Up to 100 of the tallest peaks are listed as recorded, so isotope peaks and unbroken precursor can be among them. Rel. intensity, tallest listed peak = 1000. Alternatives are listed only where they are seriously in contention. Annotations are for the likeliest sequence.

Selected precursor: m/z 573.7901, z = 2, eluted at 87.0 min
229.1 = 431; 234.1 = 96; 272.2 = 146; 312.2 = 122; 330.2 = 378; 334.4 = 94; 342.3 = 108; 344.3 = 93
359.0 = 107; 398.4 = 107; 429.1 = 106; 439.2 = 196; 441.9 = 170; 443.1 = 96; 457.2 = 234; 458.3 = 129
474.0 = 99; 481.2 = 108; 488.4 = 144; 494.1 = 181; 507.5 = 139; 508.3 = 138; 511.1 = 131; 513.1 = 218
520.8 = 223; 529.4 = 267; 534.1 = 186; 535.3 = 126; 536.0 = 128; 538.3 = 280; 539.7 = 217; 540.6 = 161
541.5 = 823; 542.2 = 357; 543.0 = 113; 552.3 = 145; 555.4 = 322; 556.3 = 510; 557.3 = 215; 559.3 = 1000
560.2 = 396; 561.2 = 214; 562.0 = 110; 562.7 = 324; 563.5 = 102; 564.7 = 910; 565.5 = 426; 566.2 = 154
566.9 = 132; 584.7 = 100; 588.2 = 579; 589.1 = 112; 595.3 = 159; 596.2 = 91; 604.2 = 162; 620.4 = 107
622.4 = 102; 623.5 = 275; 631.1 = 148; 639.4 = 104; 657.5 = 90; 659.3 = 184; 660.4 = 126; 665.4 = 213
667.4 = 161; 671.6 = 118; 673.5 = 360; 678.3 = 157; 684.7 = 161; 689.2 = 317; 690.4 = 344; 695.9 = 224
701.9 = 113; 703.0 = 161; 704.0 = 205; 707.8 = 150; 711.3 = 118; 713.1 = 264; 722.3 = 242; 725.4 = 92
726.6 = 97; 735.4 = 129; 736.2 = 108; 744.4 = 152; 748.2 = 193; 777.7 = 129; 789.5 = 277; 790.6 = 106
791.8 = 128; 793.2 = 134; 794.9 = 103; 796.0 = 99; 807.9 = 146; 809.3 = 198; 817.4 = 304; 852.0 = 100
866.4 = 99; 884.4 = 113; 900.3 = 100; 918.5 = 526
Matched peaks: 229.1 y2+ +PL, 559.3 y5+ +TQT, 690.4 y6+ +M, 789.5 y7+ +V, 457.2 b4+, 588.2 b5+ +M, 689.2 b6+ +T, 817.4 b7+ +Q, 918.5 b8+ +T, 439.2 b4-H2O+, 330.2 y3+ or a3+, 564.7 parent-H2O++, 560.2 y5+ M+1, 589.1 b5+ M+1, 790.6 y7+ M+1
Rank 1: EDIVMTQTPL
Match confidence: high
Alternative assignments: n/a
Intensity explained: 30% | Bonds covered: 6 of 9 | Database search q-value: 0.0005

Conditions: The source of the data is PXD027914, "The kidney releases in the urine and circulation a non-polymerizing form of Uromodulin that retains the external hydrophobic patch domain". The sample analysed here came from Homo sapiens. Experimental condition: method: Orbitrap Fusion Lumos, chymotrypsin digest, CID. Protein digestion was performed with chymotrypsin. Which fragmentation method? CID. Expect fragment mass errors of up to 0.5 m/z.